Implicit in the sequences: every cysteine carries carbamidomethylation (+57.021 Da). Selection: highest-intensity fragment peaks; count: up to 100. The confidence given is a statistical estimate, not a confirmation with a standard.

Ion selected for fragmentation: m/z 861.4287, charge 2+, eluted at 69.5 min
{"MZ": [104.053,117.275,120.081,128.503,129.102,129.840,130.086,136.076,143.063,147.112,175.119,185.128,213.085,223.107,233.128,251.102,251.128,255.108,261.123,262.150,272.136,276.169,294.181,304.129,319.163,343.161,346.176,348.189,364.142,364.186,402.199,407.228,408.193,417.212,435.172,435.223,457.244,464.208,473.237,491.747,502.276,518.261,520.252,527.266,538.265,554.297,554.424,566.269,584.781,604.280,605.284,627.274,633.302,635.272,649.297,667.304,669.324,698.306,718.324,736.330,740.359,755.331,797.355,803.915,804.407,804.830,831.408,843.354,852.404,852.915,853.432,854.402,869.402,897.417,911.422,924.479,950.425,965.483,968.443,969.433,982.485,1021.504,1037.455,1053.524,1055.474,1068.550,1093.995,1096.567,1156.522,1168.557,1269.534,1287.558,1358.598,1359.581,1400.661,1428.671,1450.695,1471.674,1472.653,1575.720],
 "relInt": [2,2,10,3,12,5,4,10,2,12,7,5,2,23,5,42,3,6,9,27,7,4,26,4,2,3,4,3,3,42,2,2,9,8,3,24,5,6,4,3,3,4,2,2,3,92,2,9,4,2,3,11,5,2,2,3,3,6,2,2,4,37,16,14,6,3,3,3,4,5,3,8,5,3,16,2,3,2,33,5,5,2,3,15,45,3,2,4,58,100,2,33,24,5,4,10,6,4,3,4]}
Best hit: DRPTAEQALADPYFK (99%)
Modifications: none; Elemental formula: C77H116N20O25; Precursor mass error: +0.5 ppm; Backbone bonds with an ion: 10 of 14; Measured neutral mass: 1720.843 Da
Ions assigned: 120.081 [Imm-F]; 129.102 [y1-H2O+]; 130.086 [y1-NH3+]; 136.076 [Imm-Y]; 147.112 [y1+]; 255.108 [b2-NH3+]; 272.136 [b2+]; 276.169 [y2-H2O+]; 294.181 [y2+]; 408.193 [internal PYF]; 457.244 [y3+]; 491.747 [b9++]; 518.261 [b10-H2O++]; 527.266 [b10++]; 554.297 [y4+]; 584.781 [b11++]; 633.302 [b12++]; 669.324 [y5+]; 740.359 [y6+]; 803.915 [y14++]; 852.915 [parent-NH3++]; 853.432 [y7+]; 869.402 [b8+]; 924.479 [y8+]; 965.483 [b9-NH3+]; 982.485 [b9+]; 1053.524 [b10+]; 1168.557 [b11+]; 1428.671 [b13+]; 1450.695 [y13+]; 1575.720 [b14+]
Likely also present: SYLAMTSGGVGAYSDSR [z=2] - 175.119 [y1+]; 251.102 [b2+]; 262.150 [y2+]; 364.186 [b3+]; 435.223 [b4+]; 464.208 [y4+]; 627.274 [y5+]; 698.306 [y6+]; 755.331 [y7+]; 854.402 [y8+]; 911.422 [y9+]; 968.443 [y10+]; 1055.474 [y11+]; 1156.522 [y12+]; 1287.558 [y13+]; 1358.598 [y14+]; 1471.674 [y15+]

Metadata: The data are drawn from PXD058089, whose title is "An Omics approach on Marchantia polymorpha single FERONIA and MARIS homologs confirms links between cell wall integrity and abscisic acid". Biological source: Marchantia polymorpha. Conditions of this sample: run type: fraction series; material: thallus with rhizoids; pooled conditions: Tak-1, Tak-2, Mpfer-1, Mpmri-1; extract: strong cation exchange fractionation; fraction: SCX fraction 7. The protein sample was treated with trypsin for digestion. The spectra come from Q Exactive Plus, and fragmentation was by HCD.